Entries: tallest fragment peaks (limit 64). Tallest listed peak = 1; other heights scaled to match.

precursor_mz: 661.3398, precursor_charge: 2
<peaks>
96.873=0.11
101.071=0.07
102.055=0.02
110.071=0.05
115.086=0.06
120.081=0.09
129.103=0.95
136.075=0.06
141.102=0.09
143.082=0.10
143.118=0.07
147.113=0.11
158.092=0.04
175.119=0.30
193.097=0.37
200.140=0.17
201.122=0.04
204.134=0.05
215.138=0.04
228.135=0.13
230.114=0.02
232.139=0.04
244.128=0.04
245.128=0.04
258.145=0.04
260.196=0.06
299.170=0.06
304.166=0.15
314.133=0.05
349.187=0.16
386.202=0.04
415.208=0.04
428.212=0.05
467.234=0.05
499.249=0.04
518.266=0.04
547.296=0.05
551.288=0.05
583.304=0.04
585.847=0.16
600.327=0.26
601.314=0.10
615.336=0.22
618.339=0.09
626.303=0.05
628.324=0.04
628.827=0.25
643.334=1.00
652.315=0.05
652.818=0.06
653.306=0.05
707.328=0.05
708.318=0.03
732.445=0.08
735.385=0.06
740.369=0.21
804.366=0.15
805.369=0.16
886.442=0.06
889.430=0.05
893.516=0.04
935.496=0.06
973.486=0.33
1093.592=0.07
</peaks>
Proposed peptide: [Carbamidomethyl]-YKSGVDPEELK
Conf.: 80%
Close rivals: YK[Carbamidomethyl]SGVDPEELK (confidence 5%)
Measured neutral mass: 1320.665 Da
Annotation, taking the likeliest candidate: 102.055 [Imm-E], 129.103 [y1-H2O], 136.075 [Imm-Y], 147.113 [y1], 193.097 [a1], 244.128 [internal SGV], 260.196 [y2], 299.170 [y5-H2O²⁺], 349.187 [b2], 551.288 [y10²⁺], 615.336 [y5], 652.818 [p-NH3²⁺], 707.328 [b6], 886.442 [y8], 973.486 [y9]

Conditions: Recorded for this sample: organism: Synechococcus; treatment: cyanophage infection. The digest was prepared with trypsin. MS/MS on Q Exactive, fragmentation by HCD.